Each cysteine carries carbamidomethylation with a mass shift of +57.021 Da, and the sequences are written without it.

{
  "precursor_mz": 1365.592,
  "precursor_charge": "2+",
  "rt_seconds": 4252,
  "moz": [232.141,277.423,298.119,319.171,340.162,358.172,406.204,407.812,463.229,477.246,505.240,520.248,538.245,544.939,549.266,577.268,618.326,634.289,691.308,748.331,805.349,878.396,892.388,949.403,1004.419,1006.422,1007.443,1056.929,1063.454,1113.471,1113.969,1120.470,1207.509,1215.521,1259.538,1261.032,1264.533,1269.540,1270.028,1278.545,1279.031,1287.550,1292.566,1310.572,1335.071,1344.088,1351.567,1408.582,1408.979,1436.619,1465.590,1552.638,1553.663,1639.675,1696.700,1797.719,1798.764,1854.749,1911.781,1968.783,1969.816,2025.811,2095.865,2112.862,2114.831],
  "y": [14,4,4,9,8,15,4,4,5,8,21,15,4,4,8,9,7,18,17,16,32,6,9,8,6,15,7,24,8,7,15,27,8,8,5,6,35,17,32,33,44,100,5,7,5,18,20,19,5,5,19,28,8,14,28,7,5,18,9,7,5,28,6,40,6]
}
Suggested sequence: [+43.0058]-IGSGFLSGGGGTGSSGGSGSGGGGSGGGGGGGSSGR (near certain)
Mods: carbamylation on the N-terminus
Elemental formula: C103H164N40O48
Calculated monoisotopic mass: 2729.1622 Da
Bond coverage: 33 of 35
Precursor neutral mass: 2729.169 Da
Stretches of unproven order: G2-S3, G35-R36
Matched peaks: y2 at 232.14; y3 at 319.17; b4-H2O at 340.16; b4 at 358.17; y4 at 406.20; y5 at 463.23; a5 at 477.25; b5 at 505.24; y6 at 520.25; y7 at 577.27; b6 at 618.33; y8 at 634.29; y9 at 691.31; y10 at 748.33; y11 at 805.35; y12 at 892.39; y13 at 949.40; y29-H2O++ at 1004.42; y14 at 1006.42; y30++ at 1056.93; y15 at 1063.45; y31++ at 1113.47; y31++ isotope at 1113.97; y16 at 1120.47; y17 at 1207.51; y33++ at 1215.52; y18 at 1264.53; y35-H2O++ at 1278.55; y35-NH3++ at 1279.03; y35++ at 1287.55; y19 at 1351.57; y20 at 1408.58; y21 at 1465.59; y22 at 1552.64; y23 at 1639.68; y24 at 1696.70; y25 at 1797.72; y26 at 1854.75; y27 at 1911.78; y28 at 1968.78; y29 at 2025.81; y30-NH3 at 2095.87; y30 at 2112.86

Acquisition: Derived from Homo sapiens. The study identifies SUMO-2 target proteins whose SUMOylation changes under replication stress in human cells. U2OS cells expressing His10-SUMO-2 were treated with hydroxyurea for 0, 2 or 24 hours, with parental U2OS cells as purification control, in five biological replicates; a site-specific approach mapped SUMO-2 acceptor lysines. Experimental condition: strain: U2OS; extract: His10-SUMO-2 conjugate purification (denaturing). Digestion of the proteins employed trypsin. Fragmentation: HCD.